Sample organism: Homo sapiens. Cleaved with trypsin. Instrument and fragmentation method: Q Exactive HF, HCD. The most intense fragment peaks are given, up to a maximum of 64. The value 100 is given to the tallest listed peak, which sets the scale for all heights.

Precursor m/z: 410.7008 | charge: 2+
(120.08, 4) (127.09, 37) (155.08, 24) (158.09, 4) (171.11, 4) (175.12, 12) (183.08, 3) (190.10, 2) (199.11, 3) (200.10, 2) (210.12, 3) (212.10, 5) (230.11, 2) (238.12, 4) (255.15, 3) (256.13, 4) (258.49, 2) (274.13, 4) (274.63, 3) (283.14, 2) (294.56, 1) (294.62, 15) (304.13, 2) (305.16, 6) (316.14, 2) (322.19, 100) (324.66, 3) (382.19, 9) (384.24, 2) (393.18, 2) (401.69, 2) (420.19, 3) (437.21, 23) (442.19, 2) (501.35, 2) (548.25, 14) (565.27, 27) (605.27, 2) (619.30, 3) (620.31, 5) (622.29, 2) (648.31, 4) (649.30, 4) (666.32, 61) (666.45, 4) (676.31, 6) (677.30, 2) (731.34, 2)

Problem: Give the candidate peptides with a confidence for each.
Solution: GPTQDFR (99%)

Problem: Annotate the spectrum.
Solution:
120.08  imm(F)
127.09  a2
155.08  b2
158.09  y1-NH3
171.11  int(PT-CO)
175.12  y1
199.11  int(PT)
212.10  int(TQ-H2O)
230.11  int(TQ)
238.12  b3-H2O
256.13  b3
274.13  y4-H2O++
283.14  y4++
305.16  y2-NH3
322.19  y2
324.66  y5-H2O++
382.19  y6++
401.69  prec-H2O++
420.19  y3-NH3
437.21  y3
442.19  int(PTQD)
548.25  y4-NH3
565.27  y4
648.31  y5-H2O
649.30  y5-NH3
666.32  y5